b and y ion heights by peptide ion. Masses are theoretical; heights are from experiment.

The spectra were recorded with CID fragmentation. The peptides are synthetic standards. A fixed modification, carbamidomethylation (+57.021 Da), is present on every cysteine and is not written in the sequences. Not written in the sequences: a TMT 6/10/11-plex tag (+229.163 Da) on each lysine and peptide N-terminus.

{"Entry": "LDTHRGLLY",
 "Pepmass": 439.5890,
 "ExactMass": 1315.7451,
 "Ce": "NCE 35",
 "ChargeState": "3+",
 "mass": [621.372,568.343,559.329,511.801,458.281,455.259,430.243,426.748,408.249,379.719,348.698,295.165,182.081],
 "h": [30,1000,50,380,520,20,680,50,10,230,30,80,190],
 "annotation": ["y5+","b8++","b3+","b7++","b2+","b6++","y7++","b5++","y3+","y6++","b4++","y2+","y1+"]}

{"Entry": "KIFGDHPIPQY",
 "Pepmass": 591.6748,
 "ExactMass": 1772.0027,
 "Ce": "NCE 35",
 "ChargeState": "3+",
 "mass": [1019.629,683.916,627.374,578.848,510.318,407.193],
 "h": [20,1000,20,70,30,270],
 "annotation": ["b5+","b8++","b7++","b6++","b5++","y3+"]}

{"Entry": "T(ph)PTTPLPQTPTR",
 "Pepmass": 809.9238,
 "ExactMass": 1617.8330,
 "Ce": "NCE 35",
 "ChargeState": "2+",
 "mass": [1208.663,1145.581,1111.611,1010.563,920.469,909.515,710.332,699.378,474.267,411.184,373.219],
 "h": [1000,20,10,90,60,290,10,140,30,400,20],
 "annotation": ["y11+","b8+","y10+","y9+","b6+","y8+","b4+","y6+","y4+","b1+","y3+"]}

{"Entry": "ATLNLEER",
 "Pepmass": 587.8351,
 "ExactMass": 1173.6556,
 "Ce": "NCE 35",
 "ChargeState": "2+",
 "mass": [1000.551,874.463,871.509,773.415,742.466,660.331,629.382,546.288,515.339,433.204,402.255,304.162,301.207,273.648,175.119],
 "h": [290,190,1000,80,310,60,350,30,120,20,100,660,90,50,90],
 "annotation": ["b7+","y7+","b6+","y6+","b5+","y5+","b4+","y4+","b3+","y3+","b2+","y2+","b1+","y4++","y1+"]}

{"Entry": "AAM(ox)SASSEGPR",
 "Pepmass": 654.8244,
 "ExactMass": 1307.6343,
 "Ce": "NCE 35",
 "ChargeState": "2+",
 "mass": [1134.530,1037.477,1008.441,980.456,937.404,851.413,790.369,764.381,703.337,677.349,632.300,606.312,545.268,519.280,458.236,372.244,329.193,301.207,273.138,272.172],
 "h": [30,100,150,720,90,60,190,80,130,70,170,80,70,70,40,200,1000,200,90,40],
 "annotation": ["b10+","b9+","y10+","b8+","y9+","b7+","y8+","b6+","y7+","b5+","y6+","b4+","y5+","b3+","y4+","b2+","y3+","b1+","y5++","y2+"]}

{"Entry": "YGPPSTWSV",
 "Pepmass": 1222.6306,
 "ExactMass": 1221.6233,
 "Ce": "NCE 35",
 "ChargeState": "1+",
 "mass": [1105.552,1018.520,832.440,830.404,773.383,731.393,676.330,547.308,450.255,393.234],
 "h": [740,820,680,490,1000,320,60,100,200,140],
 "annotation": ["b8+","b7+","b6+","y8+","y7+","b5+","y6+","b3+","b2+","b1+"]}

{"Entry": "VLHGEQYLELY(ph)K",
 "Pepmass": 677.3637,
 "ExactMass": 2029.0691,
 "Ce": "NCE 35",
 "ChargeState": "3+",
 "mass": [1298.694,1169.652,1137.579,1056.568,974.516,893.504,861.432,827.908,794.884,765.446,732.389,726.355,706.393,697.844,649.851,636.403,633.323,619.305,585.329,579.382,569.293,528.787,487.762,447.256,442.323,431.220,383.226,376.276,366.698,329.239,318.705],
 "h": [10,70,40,60,140,70,50,150,10,80,390,10,250,30,1000,80,30,420,360,110,30,650,40,420,40,20,40,190,50,30,20],
 "annotation": ["b9+","b8+","y6+","b7+","y5+","b6+","y4+","b11++","y10++","b5+","y3+","y9++","b10++","y8++","b9++","b4+","y7++","y2+","b8++","b3+","y6++","b7++","y5++","b6++","b2+","y4++","b5++","y1+","y3++","b1+","b4++"]}

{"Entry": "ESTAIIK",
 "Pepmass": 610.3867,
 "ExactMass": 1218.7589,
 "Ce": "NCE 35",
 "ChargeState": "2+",
 "mass": [861.561,844.498,774.529,731.414,673.481,618.330,602.444,547.292,489.360,446.245,376.276,359.213],
 "h": [870,610,430,890,490,490,430,380,1000,250,980,620],
 "annotation": ["y6+","b6+","y5+","b5+","y4+","b4+","y3+","b3+","y2+","b2+","y1+","b1+"]}

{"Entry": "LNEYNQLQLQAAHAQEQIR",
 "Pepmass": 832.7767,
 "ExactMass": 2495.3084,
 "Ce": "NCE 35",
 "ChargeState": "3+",
 "mass": [1615.864,1544.827,1505.818,1473.790,1392.734,1345.731,1264.676,1232.647,1161.606,1151.592,1105.064,1104.589,1077.538,1041.034,1023.533,1020.516,991.505,976.513,955.995,952.496,912.484,881.459,876.965,874.464,863.446,817.442,753.413,749.403,744.400,696.871,673.363,632.841,586.340,576.299,545.304,512.270,476.752,457.297,441.233,416.262,372.704,343.254,288.203,273.156],
 "h": [112,31,41,61,92,102,204,235,275,388,510,469,82,286,582,61,541,143,82,551,275,755,306,41,296,153,102,347,735,61,1000,143,500,82,173,143,102,102,286,194,10,122,31,10],
 "annotation": ["b12+","b11+","y13+","b10+","y12+","b9+","y11+","b8+","b18++","y10+","b17++","b7+","y18++","b16++","y9+","y17++","b6+","b15++","y16++","y8+","b14++","y7+","b13++","y15++","b5+","y14++","y13++","b4+","y6+","y12++","y5+","y11++","b3+","y10++","y4+","y9++","y8++","b2+","y7++","y3+","y6++","b1+","y2+","y4++"]}

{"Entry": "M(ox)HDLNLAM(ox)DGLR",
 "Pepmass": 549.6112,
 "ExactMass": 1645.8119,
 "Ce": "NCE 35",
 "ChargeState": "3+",
 "mass": [1018.535,969.503,905.451,856.418,791.408,742.376,736.857,680.315,678.324,651.805,629.291,607.287,594.291,567.285,520.773,514.265,509.771,485.255,460.251,453.229,428.713,377.206,371.691,345.224,339.666,315.149,304.147,257.636,230.629,175.119],
 "h": [34,17,220,34,169,51,51,203,644,220,102,373,85,34,407,85,34,848,119,136,1000,34,373,169,85,356,34,51,34,34],
 "annotation": ["y9+","b6+","y8+","b5+","y7+","b4+","b11++","b10++","y6+","b9++","b3+","y5+","b8++","y10++","b7++","b2+","y9++","b6++","y4+","y8++","b5++","b1+","b4++","y3+","y6++","b3++","y5++","b2++","y4++","y1+"]}

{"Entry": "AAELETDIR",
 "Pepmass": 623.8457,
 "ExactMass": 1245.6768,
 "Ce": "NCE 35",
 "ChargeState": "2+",
 "mass": [1072.572,959.488,946.484,844.461,746.404,743.414,614.371,504.278,501.287,372.244,301.207,288.203],
 "h": [20,1000,30,10,30,80,50,40,50,10,20,620],
 "annotation": ["b8+","b7+","y8+","b6+","y6+","b5+","b4+","y4+","b3+","b2+","b1+","y2+"]}